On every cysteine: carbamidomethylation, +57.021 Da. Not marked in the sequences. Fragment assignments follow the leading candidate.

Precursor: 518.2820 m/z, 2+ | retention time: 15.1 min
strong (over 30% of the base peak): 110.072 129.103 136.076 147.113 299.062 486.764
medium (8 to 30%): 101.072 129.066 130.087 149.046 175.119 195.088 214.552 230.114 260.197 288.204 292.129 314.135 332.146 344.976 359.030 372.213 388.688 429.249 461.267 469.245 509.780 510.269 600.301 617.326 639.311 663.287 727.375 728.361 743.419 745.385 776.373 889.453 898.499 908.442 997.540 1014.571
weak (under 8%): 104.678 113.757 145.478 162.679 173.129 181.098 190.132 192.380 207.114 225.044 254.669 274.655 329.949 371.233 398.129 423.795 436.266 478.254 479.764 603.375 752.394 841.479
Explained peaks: y1 147.113, y2 260.197, y5 603.375, y7 841.479, y8 898.499, b2 195.088, b3 332.146, b6 663.287, b7 776.373, b7++ 388.688, b8 889.453, y1-H2O 129.103, y1-NH3 130.087, b3-H2O 314.135, immonium H 110.072
ID: HGHTTELLK - 0.99
PTMs: none | Formula: C45H74N14O14 | Mass error: -1.4 ppm | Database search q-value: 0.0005 | Protein's organism: Mycobacterium tuberculosis | Precursor neutral mass: 1034.549 Da | Order not shown by the fragments: T5-E6

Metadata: Species listed for the study: Homo sapiens and Mycobacterium tuberculosis H37Rv. Conditions of this sample: material: exhaled breath condensate; extract: total protein, trypsin digest. The enzyme used for digestion was trypsin. The instrument was Q Exactive HF-X.